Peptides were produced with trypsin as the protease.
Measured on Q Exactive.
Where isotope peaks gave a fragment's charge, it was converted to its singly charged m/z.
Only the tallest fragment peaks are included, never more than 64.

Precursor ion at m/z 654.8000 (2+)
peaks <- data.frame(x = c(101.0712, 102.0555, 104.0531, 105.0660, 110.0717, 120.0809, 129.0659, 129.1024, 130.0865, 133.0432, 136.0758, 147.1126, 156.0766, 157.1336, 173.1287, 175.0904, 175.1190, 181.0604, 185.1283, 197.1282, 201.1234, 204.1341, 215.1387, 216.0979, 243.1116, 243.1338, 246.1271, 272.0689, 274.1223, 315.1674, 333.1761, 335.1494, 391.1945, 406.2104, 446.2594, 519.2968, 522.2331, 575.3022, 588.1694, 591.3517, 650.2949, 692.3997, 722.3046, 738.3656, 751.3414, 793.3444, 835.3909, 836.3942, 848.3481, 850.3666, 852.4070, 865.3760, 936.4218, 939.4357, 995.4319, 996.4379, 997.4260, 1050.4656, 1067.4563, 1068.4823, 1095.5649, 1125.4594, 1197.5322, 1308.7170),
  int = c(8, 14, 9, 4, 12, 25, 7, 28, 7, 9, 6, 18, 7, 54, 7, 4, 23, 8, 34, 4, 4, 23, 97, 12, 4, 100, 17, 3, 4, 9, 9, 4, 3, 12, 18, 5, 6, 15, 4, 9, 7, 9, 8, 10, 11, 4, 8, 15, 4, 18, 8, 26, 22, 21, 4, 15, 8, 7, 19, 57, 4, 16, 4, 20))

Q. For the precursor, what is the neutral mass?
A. Subtract 1.00728 from the m/z and multiply the result by 2: 1307.585 Da.

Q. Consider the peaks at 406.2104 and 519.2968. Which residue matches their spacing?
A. The gap comes to 113.0864. The residue that fits is leucine or isoleucine (L/I), residue mass 113.0841.

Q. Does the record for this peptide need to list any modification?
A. Yes, it has carbamidomethylation on C4.

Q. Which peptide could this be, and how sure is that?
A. {"ALEC(+57.02)SNDLMQK": "99%"}

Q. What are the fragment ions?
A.
147.11 → y1+ +K
406.21 → y3+ +MQ
519.30 → y4+ +L
835.39 → y7+ +SND
995.43 → y8+ +C(+57.02)
185.13 → b2+ +AL
129.10 → y1-H2O+
130.09 → y1-NH3+
157.13 → a2+
101.07 → imm. Q
102.06 → imm. E
104.05 → imm. M
133.04 → imm. C(cam)

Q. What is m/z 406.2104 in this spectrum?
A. The m/z 406.2104 peak is y3+, meaning the last 3 residues (MQK), charge 1+.

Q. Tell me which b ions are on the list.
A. b2.

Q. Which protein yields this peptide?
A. 26S proteasome regulatory subunit RPN3 (NEMVEDRAFT_v1g233482, A7SQQ7), residues 146 to 156.